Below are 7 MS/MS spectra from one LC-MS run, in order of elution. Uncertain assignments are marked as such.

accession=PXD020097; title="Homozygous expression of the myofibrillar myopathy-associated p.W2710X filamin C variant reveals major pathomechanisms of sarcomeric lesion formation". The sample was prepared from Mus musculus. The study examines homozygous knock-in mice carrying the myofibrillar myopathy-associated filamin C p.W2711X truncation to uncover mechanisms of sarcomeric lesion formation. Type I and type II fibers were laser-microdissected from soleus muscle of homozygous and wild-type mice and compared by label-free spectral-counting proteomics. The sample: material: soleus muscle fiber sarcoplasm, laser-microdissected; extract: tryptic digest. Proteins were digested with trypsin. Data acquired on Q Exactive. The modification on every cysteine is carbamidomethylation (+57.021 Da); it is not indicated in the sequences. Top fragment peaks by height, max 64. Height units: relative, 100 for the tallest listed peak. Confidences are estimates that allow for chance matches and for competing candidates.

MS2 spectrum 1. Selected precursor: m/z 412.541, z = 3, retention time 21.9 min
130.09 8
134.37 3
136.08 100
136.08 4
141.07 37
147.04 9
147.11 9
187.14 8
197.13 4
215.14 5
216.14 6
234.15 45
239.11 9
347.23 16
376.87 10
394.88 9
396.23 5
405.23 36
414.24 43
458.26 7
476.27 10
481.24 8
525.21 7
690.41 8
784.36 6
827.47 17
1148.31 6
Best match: no peptide assigned

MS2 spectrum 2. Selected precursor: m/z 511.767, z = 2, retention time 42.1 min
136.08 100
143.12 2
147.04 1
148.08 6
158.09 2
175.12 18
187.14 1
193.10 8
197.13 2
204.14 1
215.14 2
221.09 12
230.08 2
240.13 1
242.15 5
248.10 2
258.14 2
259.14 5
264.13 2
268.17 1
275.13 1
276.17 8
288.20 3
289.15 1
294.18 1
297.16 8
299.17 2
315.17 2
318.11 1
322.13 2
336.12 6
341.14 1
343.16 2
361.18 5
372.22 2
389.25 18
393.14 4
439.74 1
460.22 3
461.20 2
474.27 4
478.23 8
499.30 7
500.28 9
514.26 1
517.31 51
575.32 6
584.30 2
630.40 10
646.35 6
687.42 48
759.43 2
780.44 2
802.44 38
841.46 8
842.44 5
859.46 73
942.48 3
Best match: YGDSLQAIR
Confidence in the match: very low, 25%
Not ruled out: YGSDLQAIR (very low, 15%)
Interpreted peaks for the leading candidate:
175.12: y1
288.20: y2
687.42: y6
802.44: y7
859.46: y8
221.09: b2
336.12: b3
158.09: y1-NH3
841.46: y8-H2O
842.44: y8-NH3
318.11: b3-H2O
193.10: a2
242.15: internal LQ
136.08: imm Y

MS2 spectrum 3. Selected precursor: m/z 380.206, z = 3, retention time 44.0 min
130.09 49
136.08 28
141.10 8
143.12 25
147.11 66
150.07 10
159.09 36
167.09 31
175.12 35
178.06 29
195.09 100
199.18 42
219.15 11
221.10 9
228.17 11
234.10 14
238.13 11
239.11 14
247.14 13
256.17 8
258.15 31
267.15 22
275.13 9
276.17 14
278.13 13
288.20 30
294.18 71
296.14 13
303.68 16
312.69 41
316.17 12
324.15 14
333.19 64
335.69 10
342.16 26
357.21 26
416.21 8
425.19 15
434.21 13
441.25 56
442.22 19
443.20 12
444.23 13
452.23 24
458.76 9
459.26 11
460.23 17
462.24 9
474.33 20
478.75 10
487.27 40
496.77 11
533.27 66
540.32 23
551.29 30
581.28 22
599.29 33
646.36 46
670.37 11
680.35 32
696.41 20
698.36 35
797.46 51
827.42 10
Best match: no reliable match

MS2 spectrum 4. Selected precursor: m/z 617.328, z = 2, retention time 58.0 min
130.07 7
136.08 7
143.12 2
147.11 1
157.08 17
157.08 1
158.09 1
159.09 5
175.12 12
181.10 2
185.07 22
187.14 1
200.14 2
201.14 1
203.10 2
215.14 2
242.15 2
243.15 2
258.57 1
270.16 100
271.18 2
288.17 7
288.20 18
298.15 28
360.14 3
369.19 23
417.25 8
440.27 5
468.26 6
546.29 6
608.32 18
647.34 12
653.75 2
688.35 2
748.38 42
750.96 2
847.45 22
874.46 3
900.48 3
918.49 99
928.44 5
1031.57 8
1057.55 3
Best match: no reliable match

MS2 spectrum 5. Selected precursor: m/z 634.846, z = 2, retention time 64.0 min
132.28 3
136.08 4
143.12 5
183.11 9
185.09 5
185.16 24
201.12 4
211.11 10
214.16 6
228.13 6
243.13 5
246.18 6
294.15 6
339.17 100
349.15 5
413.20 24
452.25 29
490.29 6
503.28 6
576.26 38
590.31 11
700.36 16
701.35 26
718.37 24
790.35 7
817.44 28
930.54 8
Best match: unidentified

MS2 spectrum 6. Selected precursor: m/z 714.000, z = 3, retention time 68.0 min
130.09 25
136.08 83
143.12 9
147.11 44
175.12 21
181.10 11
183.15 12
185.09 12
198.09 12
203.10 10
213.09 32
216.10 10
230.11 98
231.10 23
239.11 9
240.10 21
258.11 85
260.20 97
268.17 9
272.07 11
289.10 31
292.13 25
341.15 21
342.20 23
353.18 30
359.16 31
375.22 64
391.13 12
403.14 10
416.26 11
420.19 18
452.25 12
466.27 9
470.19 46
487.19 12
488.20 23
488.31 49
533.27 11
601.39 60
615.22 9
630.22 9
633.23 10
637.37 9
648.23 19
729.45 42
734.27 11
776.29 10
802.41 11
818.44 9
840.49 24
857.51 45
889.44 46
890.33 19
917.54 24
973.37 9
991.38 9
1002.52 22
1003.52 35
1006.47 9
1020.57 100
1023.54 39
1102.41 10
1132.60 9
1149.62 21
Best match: no peptide assigned

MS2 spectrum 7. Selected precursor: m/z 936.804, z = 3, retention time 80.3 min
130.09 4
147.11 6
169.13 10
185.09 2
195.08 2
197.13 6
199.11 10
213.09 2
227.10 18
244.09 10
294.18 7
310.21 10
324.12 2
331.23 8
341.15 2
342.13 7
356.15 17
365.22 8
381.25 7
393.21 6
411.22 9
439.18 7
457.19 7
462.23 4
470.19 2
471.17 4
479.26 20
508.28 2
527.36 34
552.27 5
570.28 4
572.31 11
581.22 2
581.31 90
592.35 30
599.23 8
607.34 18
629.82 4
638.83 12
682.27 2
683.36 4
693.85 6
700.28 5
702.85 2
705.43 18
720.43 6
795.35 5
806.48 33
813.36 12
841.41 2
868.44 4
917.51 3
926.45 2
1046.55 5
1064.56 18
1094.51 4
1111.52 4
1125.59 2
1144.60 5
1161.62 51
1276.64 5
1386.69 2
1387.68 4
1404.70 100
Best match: none found